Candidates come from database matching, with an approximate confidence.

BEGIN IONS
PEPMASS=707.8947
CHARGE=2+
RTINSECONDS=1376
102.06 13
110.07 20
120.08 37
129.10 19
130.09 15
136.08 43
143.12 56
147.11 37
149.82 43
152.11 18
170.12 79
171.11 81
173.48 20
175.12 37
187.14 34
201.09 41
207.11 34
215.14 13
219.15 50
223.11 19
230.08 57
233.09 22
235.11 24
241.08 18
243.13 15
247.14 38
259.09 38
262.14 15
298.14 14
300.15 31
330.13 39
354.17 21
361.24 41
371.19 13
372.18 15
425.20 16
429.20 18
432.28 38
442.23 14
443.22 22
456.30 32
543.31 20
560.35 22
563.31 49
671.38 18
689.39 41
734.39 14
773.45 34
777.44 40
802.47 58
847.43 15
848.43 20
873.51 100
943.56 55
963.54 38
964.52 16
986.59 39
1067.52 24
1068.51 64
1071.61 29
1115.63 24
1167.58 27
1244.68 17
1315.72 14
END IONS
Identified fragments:
102.06  immonium E
129.10  y1-H2O
130.09  y1-NH3
143.12  a2
147.11  y1
171.11  b2
300.15  b3
330.13  internal-AEE
354.17  internal-EEL-H2O
361.24  y2
371.19  internal-LEQ
372.18  internal-EEL
429.20  b4
432.28  y3
442.23  internal-ALEQ
443.22  internal-AEEL
543.31  y4-NH3
560.35  y4
671.38  y5-H2O
689.39  y5
802.47  y6
873.51  y7
986.59  y8
1115.63  y9
1244.68  y10
1315.72  y11
Top candidate: VAEELALEQAK[+86.0368]K (90%)
Mods: hydroxyisobutyrylation on K11 | Chemical formula: C62H107N15O22 | Theoretical neutral mass: 1413.7715 Da | Species: Mus musculus | Observed mass: 1413.775 Da | Order not fixed by the main ion series: none

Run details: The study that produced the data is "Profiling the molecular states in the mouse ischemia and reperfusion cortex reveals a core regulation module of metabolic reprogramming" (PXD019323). The analysed material came from Mus musculus. Proteins were subjected to digestion with trypsin. Instrument and fragmentation method: Q Exactive Plus, HCD.